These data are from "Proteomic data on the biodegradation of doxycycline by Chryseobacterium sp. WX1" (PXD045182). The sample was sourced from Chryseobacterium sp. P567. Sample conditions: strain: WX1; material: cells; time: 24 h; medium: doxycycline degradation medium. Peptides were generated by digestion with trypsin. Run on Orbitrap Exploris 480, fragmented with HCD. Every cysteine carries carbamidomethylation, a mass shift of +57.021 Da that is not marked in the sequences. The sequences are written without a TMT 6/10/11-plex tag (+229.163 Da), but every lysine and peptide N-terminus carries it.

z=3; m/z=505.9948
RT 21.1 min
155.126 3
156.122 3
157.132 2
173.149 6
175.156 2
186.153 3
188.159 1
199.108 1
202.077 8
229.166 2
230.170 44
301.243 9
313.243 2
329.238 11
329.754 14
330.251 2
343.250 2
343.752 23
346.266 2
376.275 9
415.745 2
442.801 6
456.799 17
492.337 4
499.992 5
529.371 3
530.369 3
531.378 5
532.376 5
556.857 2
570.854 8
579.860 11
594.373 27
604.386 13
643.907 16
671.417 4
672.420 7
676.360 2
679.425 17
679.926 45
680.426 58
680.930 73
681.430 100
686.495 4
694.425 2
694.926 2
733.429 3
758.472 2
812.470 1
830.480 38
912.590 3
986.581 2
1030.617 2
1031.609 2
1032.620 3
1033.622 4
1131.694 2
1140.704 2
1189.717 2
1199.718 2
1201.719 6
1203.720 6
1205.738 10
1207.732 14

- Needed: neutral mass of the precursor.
  From (m/z − 1.00728) × 3 we get 1514.963 Da.

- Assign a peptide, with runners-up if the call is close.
  VKPEVEK, 0.98

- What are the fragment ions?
  230.170 intact tag | 301.243 a1 | 329.238 b1 | 343.752 b2++ | 376.275 y1 | 415.745 y5++ | 456.799 b4++ | 499.992 parent-H2O+++ | 570.854 b6++ | 594.373 y6++ | 604.386 y3 | 686.495 b2 | 733.429 y4 | 812.470 y5-H2O | 830.480 y5 | 912.590 b4 | 1140.704 b6

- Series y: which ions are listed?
  y1, y3, y4, y5 and y6.